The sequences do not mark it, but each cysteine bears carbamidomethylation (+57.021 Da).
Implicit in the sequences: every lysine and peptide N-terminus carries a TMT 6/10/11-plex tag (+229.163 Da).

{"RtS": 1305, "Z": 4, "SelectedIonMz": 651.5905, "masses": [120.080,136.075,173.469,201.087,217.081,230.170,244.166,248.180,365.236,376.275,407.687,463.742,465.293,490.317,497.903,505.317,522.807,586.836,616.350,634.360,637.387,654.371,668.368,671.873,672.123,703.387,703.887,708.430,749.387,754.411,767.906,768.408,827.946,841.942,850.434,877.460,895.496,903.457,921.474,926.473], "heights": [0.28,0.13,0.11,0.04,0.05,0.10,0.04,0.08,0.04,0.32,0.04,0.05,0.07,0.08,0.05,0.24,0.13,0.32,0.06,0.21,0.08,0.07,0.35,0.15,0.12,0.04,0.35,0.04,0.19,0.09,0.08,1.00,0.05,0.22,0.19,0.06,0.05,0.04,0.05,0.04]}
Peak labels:
120.080 imm(F)
136.075 imm(Y)
201.087 int. AE
217.081 int. TD
230.170 tag ion
376.275 y1
465.293 b4²⁺
505.317 y2
522.807 b5²⁺
586.836 b6²⁺
616.350 y3-H2O
634.360 y3
668.368 b7²⁺
703.887 b8²⁺
749.387 y4
768.408 b9²⁺
841.942 b10²⁺
850.434 y5
877.460 b11²⁺
903.457 y6-H2O
921.474 y6
Peptide: NKLDDQYAEFATDEEK
Conf.: 98%
Close rivals: none found
Modified residues: only the fixed ones
Elemental formula: C106[13C]12H182N23[15N]3O39
Monoisotopic mass: 2602.3371 Da
Precursor error: -1.6 ppm
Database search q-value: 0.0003
Protein: Uncharacterized protein (CTHT_0029880, G0S8H3)
Residues: 610-625
Protein's organism: Chaetomium thermophilum

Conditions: The specimen is from Thermochaetoides thermophila. Sample conditions: strain: CGMCC 3.17990; material: mycelium; medium: CCM medium; time: 3 days growth; temperature: 30, 50 and 55 °C mixed in one TMT set; fraction: 4. The sample was digested using trypsin. Spectra from Q Exactive Plus, fragmentation method HCD.